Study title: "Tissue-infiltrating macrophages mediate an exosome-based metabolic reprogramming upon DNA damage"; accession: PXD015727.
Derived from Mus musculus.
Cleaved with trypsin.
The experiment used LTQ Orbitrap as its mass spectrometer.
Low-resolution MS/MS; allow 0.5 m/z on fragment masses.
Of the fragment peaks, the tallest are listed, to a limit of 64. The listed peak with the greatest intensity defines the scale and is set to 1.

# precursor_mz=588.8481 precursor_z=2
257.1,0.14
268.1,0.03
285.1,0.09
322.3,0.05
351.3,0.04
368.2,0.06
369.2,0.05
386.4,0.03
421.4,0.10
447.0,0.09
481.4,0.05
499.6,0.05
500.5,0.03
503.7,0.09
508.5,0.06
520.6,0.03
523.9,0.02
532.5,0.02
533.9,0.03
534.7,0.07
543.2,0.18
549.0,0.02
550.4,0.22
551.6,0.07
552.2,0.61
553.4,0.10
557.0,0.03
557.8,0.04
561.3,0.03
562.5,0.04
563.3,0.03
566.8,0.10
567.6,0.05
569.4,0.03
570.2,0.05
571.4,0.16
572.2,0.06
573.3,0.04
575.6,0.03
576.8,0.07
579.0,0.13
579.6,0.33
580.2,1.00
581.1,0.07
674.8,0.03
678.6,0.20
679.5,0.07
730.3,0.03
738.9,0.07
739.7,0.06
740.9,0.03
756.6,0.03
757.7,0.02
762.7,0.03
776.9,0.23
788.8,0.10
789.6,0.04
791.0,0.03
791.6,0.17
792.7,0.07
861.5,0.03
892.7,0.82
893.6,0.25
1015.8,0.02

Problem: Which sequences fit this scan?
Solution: {"(+57.02)-NLTLKEVFR": 0.85}

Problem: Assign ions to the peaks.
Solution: 257.1 is a2, 285.1 is b2, 322.3 is y2, 386.4 is b3, 421.4 is y3, 447.0 is y7^2, 481.4 is b4-H2O, 499.6 is b4, 503.7 is y8^2, 532.5 is y4-H2O, 550.4 is y4, 580.2 is p-H2O^2, 678.6 is y5, 679.5 is y5+i, 756.6 is b6, 791.6 is y6, 792.7 is y6+i, 892.7 is y7, 893.6 is y7+i

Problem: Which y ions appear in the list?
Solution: y2, y3, y4, y5, y6, y7 and y8.

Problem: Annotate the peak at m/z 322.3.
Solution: At m/z 322.3 the ion is y2, which denotes the last 2 residues (FR), charge 1+.

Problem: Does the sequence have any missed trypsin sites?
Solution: missed=1; after K5.

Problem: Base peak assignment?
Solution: m/z 580.2 is identified as p-H2O^2, representing the whole peptide after loss of water.